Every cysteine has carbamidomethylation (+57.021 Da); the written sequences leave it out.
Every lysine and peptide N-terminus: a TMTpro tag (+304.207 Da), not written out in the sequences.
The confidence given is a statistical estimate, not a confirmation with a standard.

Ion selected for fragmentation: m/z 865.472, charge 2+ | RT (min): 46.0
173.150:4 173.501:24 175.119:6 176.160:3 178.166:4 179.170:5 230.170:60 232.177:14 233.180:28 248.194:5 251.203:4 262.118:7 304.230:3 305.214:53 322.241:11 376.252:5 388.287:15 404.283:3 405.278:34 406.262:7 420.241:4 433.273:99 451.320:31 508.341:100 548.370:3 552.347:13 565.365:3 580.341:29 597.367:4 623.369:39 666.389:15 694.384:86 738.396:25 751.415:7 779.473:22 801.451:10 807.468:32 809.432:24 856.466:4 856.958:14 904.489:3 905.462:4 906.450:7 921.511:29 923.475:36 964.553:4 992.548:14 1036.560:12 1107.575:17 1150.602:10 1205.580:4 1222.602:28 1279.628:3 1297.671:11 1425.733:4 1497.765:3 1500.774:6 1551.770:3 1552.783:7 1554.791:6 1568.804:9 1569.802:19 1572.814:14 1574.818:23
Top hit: QFNINADDGK
Estimated probability: 99%
Could also be: nothing close
Theoretical neutral mass: 1728.9292 Da
Bond coverage: 9 of 9
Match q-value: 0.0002
Species: Rattus norvegicus
Order not fixed by the main ion series: none
Explained peaks: [(451.320, "y1 +K"), (508.341, "y2 +G"), (623.369, "y3 +D"), (738.396, "y4 +D"), (809.432, "y5 +A"), (923.475, "y6 +N"), (1036.560, "y7 +I"), (1150.602, "y8 +N"), (1297.671, "y9 +F"), (433.273, "b1 +Q"), (580.341, "b2 +F"), (694.384, "b3 +N"), (807.468, "b4 +I"), (921.511, "b5 +N"), (992.548, "b6 +A"), (1107.575, "b7 +D"), (1222.602, "b8 +D"), (1279.628, "b9 +G"), (905.462, "y6-H2O"), (906.450, "y6-NH3"), (904.489, "b5-NH3"), (1205.580, "b8-NH3"), (405.278, "a1"), (552.347, "a2"), (666.389, "a3"), (779.473, "a4"), (964.553, "a6"), (856.466, "parent-H2O^2+"), (856.958, "parent-NH3^2+"), (262.118, "FN internal"), (305.214, "cleaved tag")]

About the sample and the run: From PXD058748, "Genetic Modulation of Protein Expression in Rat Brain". Organism: Rattus norvegicus. Experimental condition: material: whole brain. The proteins were cleaved with trypsin. Fragmentation by HCD; spectra measured on Orbitrap Fusion.